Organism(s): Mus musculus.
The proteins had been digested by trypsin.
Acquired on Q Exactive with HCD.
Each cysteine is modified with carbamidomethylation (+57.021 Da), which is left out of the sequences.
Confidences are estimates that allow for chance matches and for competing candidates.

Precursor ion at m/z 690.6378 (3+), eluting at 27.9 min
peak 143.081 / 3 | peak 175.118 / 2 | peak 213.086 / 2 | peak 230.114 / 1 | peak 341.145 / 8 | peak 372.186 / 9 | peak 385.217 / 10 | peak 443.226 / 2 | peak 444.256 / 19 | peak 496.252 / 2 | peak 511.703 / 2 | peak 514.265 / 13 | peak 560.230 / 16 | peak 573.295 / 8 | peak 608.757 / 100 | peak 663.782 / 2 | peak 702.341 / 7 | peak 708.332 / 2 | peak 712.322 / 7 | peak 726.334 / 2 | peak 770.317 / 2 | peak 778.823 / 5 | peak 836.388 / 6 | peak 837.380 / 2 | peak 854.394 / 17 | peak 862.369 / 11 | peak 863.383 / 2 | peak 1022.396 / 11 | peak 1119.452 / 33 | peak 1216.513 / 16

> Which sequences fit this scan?
1. AAK[GG]EPDQPPCCEEPTAR, very strong

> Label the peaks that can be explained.
b2 at 143.08; y1 at 175.12; PD internal at 213.09; PDQ internal at 341.15; K[GG]E internal at 372.19; b3 at 385.22; AK[GG]E internal at 443.23; y4 at 444.26; b4-H2O at 496.25; y8++ at 511.70; b4 at 514.27; y9++ at 560.23; y5 at 573.30; y10++ at 608.76; y11-H2O++ at 663.78; y6 at 702.34; b6-H2O at 708.33; b6 at 726.33; y13-NH3++ at 770.32; y13++ at 778.82; b7-H2O at 836.39; b7-NH3 at 837.38; b7 at 854.39; y7 at 862.37; y8 at 1022.40; y9 at 1119.45; y10 at 1216.51